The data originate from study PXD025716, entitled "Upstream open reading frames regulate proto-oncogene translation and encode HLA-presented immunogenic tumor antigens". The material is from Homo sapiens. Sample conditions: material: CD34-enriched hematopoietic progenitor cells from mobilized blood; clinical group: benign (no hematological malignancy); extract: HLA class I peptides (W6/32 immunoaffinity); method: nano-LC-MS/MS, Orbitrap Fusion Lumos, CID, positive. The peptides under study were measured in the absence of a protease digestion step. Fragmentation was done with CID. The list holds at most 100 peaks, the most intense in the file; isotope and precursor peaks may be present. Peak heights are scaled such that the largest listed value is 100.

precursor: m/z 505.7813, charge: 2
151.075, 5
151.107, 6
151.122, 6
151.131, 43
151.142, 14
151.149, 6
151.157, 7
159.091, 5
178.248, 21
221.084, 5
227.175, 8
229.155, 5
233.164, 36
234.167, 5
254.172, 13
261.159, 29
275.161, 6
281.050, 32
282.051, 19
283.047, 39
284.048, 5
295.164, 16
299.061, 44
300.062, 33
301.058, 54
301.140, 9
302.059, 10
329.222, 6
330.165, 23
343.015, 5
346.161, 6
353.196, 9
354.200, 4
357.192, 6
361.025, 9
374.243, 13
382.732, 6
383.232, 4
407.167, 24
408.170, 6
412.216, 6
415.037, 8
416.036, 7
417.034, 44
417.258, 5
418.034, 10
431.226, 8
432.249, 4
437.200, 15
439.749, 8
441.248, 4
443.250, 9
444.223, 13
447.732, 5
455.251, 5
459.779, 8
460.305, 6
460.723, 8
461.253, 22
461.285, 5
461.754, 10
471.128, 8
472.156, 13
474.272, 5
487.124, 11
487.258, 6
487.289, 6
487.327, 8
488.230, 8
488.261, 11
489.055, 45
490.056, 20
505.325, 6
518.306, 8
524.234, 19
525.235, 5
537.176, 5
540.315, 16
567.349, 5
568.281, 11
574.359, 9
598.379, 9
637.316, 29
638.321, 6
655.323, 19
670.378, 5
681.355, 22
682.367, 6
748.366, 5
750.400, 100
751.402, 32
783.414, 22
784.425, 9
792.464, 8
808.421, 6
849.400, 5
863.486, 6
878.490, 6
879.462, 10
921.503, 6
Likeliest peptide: FLISIPYSA
Estimated probability: 0.95
Also possible: none close
Calculated mass: 1009.5484 Da
Explained intensity: 21%
Precursor neutral mass: 1009.548 Da
Peak labels: y4 (437.200) | y6 (637.316) | y7 (750.400) | y8 (863.486) | b2 (261.159) | b3 (374.243) | b5 (574.359) | b8 (921.503) | a2 (233.164) | a2 iso1 (234.167) | y6 iso1 (638.321) | y7 iso1 (751.402)